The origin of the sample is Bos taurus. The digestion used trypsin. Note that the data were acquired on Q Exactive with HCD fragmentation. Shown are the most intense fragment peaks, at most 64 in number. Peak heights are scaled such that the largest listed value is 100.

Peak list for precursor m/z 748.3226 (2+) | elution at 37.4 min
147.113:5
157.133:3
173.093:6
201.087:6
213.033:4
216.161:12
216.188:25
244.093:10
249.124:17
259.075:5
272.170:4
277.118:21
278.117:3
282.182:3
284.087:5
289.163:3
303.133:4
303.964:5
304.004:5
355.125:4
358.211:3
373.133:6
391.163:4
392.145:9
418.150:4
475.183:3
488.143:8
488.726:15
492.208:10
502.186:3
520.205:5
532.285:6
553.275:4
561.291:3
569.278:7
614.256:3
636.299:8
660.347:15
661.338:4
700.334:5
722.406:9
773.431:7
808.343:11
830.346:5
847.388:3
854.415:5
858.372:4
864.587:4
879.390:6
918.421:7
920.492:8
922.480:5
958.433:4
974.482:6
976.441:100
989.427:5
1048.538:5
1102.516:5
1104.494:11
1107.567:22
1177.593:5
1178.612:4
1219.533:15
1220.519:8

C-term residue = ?
Lysine, written K.

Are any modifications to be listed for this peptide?
Yes, list carbamidomethylation on C10.

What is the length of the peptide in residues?
14 residues.

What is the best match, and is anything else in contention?
FEDGAPAGDC[+57.0215]LSEK (0.99)

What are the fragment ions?
y1 = 147.113, internal DGA = 244.093, a2 = 249.124, b2 = 277.118, internal EDGA = 373.133, b3 = 392.145, y9 2+ = 488.726, a5 = 492.208, b5-H2O = 502.186, b5 = 520.205, internal PAGDC[+57.0215]L = 614.256, y5 = 636.299, y7 = 808.343, y8 = 879.390, y9-H2O = 958.433, y9 = 976.441, y11 = 1104.494, y12 = 1219.533

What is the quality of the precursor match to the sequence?
The theoretical value, m/z 748.3221, yields a relative error of +0.7 ppm.